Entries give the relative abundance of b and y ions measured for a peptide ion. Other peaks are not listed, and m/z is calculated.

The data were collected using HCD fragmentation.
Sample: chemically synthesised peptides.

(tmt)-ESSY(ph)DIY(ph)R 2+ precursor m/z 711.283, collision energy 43
175.12 100 y1
359.21 45 b1
418.15 28 y2
446.24 19 b2
531.23 81 y3
533.28 20 b3
646.26 7 y4
776.31 10 b4
889.29 4 y5
891.33 88 b5
976.32 4 y6
1004.42 10 b6
1063.35 9 y7

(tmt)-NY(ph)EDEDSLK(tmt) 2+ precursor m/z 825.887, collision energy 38
344.21 29 b1
376.28 100 y1
489.36 13 y2
576.39 56 y3
587.24 11 b2
691.42 9 y4
716.29 12 b3
820.46 18 y5
831.31 28 b4
935.49 7 y6
960.35 9 b5
1064.53 4 y7
1075.38 23 b6
1162.41 4 b7
1275.50 3 b8
1307.56 5 y8

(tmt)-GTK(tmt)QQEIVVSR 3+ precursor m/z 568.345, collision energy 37
175.12 38 y1
262.15 6 y2
287.19 3 b1
361.22 6 y3
373.25 12 b3++
388.24 2 b2
437.28 12 b4++
460.29 8 y4
501.31 16 b5++
565.83 100 b6++
573.37 19 y5
622.37 62 b7++
658.40 8 y9++
671.91 55 b8++
702.41 11 y6
708.92 6 y10++
721.44 18 b9++
764.96 36 b10++
830.47 9 y7
958.53 7 y8
1130.66 2 b6